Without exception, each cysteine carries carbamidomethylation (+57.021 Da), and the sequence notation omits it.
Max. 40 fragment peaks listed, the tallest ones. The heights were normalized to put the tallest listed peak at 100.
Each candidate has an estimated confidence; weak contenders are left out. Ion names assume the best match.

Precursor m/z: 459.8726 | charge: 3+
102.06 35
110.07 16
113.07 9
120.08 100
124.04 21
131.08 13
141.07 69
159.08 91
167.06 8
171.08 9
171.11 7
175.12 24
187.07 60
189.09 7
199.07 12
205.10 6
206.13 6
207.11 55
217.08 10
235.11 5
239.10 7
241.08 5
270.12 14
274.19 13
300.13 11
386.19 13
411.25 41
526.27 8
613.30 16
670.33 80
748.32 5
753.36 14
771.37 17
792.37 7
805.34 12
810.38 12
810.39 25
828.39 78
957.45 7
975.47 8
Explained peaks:
y1: 175.12
y2: 274.19
y3: 411.25
y3 2+: 206.13
y4: 526.27
y5: 613.30
y6: 670.33
y7: 771.37
y7 2+: 386.19
y8: 828.39
y9: 975.47
b2: 187.07
y7-H2O: 753.36
y8-H2O: 810.39
y9-H2O: 957.45
a2: 159.08
int(ES-CO): 189.09
int(ES-H2O): 199.07
int(FG): 205.10
int(SF-CO): 207.11
int(ES): 217.08
int(SF): 235.11
E immonium: 102.06
H immonium: 110.07
F immonium: 120.08
Possible sequences:
1) GEESFGTGSDHVR [very high]
Mods: none; Theoretical neutral mass: 1376.5957 Da; Precursor error: +0.2 ppm; Matched intensity: 78%; Backbone bonds with an ion: 10 of 12; Source protein: phosphoglucomutase (alpha-D-glucose-1,6-bisphosphate-dependent) (DASC09_050740, A0AAV5QSN5); Location: 373-385; Observed mass: 1376.596 Da; Cleavage: one end was not made by the enzyme

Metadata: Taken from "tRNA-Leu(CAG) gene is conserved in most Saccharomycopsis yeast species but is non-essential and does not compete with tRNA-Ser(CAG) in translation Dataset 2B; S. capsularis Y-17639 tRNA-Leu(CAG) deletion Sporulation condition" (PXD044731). Origin (species): Saccharomycopsis capsularis. Enzyme used for proteolysis: trypsin. Instrument | Q Exactive. Fragment m/z values are singly charged equivalents where a charge could be assigned, and as recorded otherwise.